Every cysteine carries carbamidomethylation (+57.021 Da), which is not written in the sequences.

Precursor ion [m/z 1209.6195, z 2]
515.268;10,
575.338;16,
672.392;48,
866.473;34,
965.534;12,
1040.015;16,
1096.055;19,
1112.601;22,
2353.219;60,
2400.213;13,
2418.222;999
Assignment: NLLAGGFGGM[Oxidation]CLVFVGHPLDTVK
Match confidence: 0.90
Monoisotopic mass: 2417.2236 Da
Taxon: Mus musculus
Stretches of unproven order: N1-L2, L3-V13, G16-H17, L19-K23
Fragment annotation:
575.338 → y5
672.392 → y6 +P
866.473 → y8 +GH
965.534 → y9 +V
1112.601 → y10 +F
1096.055 → y21++
2418.222 → precursor

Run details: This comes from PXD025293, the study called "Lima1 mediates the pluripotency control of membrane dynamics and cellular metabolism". The sample was obtained from Mus musculus. The sample: treatment: proximity-dependent biotinylation of Lima1 interactors; extract: anti-biotin antibody enrichment of biotinylated peptides. Digested with trypsin. What were the spectra measured on? timsTOF Pro. These are deconvoluted peaks, so an ion of higher charge, the precursor included, can appear at its 1+ m/z.